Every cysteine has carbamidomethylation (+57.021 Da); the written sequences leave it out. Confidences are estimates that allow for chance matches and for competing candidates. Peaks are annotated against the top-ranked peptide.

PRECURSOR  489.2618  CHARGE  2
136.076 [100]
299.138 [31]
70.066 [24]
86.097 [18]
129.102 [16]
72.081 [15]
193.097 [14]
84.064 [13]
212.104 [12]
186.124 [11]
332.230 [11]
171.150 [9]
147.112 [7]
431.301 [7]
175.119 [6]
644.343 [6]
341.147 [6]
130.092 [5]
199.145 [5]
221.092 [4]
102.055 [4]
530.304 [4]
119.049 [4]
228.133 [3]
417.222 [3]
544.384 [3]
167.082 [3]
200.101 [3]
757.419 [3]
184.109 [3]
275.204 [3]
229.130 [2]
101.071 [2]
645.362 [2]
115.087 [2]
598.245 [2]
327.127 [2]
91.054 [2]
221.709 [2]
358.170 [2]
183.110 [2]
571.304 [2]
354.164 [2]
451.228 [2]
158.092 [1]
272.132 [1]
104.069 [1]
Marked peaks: [(175.119, "y1"), (417.222, "y3"), (530.304, "y4"), (644.343, "y5"), (757.419, "y6"), (221.092, "b2"), (158.092, "y1-NH3"), (272.132, "y2-NH3"), (193.097, "a2"), (228.133, "internal LN"), (86.097, "imm(L/I)"), (101.071, "imm(Q)"), (136.076, "imm(Y)")]
Potential peptides:
1. GYLNLQNR | almost certain, 99%
PTMs: none
Chemical formula: C42H68N14O13
Bonds covered: 5 of 7
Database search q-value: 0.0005
Protein match: Xaa-Pro dipeptidyl-peptidase (pepX, Q04L26)

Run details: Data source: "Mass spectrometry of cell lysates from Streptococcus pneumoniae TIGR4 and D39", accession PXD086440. Organisms in this study: Streptococcus pneumoniae TIGR4 and Streptococcus pneumoniae D39. The sample: strain: TIGR4; genotype: wild type; material: cell lysate; extract: size-exclusion fractions 4-5, >10 kDa, SDS-PAGE band. The digesting enzyme was trypsin. Data were collected on Q Exactive HF.